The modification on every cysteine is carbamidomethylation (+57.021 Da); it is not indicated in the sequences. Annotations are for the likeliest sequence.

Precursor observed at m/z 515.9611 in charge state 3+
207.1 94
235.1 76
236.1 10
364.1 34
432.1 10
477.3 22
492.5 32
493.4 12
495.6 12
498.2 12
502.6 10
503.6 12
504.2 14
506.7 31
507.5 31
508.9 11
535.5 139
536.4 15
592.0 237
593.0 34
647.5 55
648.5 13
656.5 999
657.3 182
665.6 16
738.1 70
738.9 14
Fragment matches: 506.7 = y8++ | 535.5 = y9++ | 592.0 = y10++ | 656.5 = y11++ | 738.1 = y12++ | 492.5 = y12+++ | 235.1 = b2+ | 364.1 = b3+ | 477.3 = b4+ | 207.1 = a2+
Proposed sequence: AYELGLEVKPWIK [0.99]
Modified residues: none; Molecular formula: C75H116N16O19; Backbone bonds with an ion: 5 of 12; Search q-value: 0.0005; Organism: Ceratopteris richardii; Neutral mass: 1544.861 Da; Residues the ladder does not order: L6-K13

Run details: Sample origin: Ceratopteris richardii. Conditions of this sample: run type: fraction series; material: frond extract; extract: native extract, size exclusion chromatography. enzyme=trypsin. Run on Orbitrap Fusion. The fragment scans are low resolution (about ±0.5 m/z).